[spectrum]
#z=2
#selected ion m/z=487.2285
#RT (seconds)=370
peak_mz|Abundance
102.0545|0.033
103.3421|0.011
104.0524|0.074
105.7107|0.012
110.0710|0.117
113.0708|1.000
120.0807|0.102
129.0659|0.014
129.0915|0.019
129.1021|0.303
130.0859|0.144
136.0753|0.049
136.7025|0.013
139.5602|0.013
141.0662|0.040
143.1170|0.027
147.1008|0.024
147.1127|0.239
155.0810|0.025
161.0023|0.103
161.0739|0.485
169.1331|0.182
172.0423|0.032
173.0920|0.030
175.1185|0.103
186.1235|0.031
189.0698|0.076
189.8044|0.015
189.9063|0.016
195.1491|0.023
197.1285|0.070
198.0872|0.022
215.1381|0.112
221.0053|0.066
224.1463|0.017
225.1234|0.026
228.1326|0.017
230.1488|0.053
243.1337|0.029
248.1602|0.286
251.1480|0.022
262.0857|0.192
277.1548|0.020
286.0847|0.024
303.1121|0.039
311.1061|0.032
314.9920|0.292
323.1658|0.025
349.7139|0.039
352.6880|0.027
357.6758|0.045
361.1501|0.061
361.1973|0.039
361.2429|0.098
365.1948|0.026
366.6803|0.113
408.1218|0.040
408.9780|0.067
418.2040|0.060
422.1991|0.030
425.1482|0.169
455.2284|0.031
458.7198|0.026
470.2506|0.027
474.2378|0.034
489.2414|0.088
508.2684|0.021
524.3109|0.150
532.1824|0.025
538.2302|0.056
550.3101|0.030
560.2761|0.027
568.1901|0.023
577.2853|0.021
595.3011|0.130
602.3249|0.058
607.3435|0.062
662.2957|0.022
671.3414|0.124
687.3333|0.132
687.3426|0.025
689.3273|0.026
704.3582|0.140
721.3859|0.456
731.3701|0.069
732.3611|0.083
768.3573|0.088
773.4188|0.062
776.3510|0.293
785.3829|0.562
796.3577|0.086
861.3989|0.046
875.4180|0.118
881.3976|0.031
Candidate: GMNM(+15.99)YLTK - 0.99
PTMs: oxidation on M4; Chemical formula: C41H68N10O13S2; Stretches of unproven order: none
Peak annotations:
immonium M: 104.0524
y1-H2O: 129.1021
y1-NH3: 130.0859
immonium Y: 136.0753
y1: 147.1127
a2: 161.0739
b2: 189.0698
y2-H2O: 230.1488
y2: 248.1602
b3-NH3: 286.0847
b3: 303.1121
y3: 361.2429
internal-NM(+15.99)Y: 425.1482
precursor-CH4SO++: 455.2284
y7++: 458.7198
y4: 524.3109
internal-NM(+15.99)YL: 538.2302
y5-CH4SO: 607.3435
b6-CH4SO: 662.2957
y5: 671.3414
y6-CH4SO: 721.3859
y6-NH3: 768.3573
y6: 785.3829

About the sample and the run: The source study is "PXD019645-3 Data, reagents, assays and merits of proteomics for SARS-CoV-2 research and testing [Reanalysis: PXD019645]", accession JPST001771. Recorded for this sample: material: cells. Digestion was done with trypsin. Tandem mass spectra were obtained on Orbitrap Fusion Lumos.